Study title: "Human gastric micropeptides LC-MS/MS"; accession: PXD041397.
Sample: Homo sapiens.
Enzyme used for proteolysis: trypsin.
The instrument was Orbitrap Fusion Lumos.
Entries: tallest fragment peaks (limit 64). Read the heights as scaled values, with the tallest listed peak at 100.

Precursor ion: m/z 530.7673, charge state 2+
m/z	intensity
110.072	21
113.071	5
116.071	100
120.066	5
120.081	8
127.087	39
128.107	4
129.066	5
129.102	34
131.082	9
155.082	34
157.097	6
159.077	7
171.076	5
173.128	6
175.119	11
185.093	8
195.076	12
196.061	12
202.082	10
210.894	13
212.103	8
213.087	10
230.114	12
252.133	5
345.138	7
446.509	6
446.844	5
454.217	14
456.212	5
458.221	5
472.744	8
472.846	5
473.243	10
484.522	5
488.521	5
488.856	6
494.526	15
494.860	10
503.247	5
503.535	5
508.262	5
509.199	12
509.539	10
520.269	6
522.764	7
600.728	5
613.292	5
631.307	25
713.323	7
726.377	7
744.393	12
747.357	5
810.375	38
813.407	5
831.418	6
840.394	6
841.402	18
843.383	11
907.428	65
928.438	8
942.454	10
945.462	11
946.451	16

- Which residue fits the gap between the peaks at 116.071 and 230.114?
  The gap is 114.043, which matches asparagine (N), residue mass 114.043.

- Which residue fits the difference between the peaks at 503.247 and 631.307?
  Subtraction gives 128.060, which matches the residue mass of glutamine (Q) (128.059).

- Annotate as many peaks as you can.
  116.071 = y1, 631.307 = b6, 230.114 = y2, 744.393 = b7, 945.462 = b9, 473.243 = b9 2+, 213.087 = y2-NH3, 131.082 = a2, 928.438 = b9-NH3, 212.103 = y2-H2O, 159.077 = b2, 726.377 = b7-H2O, 831.418 = b8, 813.407 = b8-H2O, 613.292 = b6-H2O, 503.247 = b5

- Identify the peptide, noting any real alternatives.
  GTKSEQLSNP [almost certain, 99%]

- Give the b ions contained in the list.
  b2, b5, b6, b7, b8 and b9.

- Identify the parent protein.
  Histone deacetylase 2 (HDAC2, Q92769), residues 479 to 488.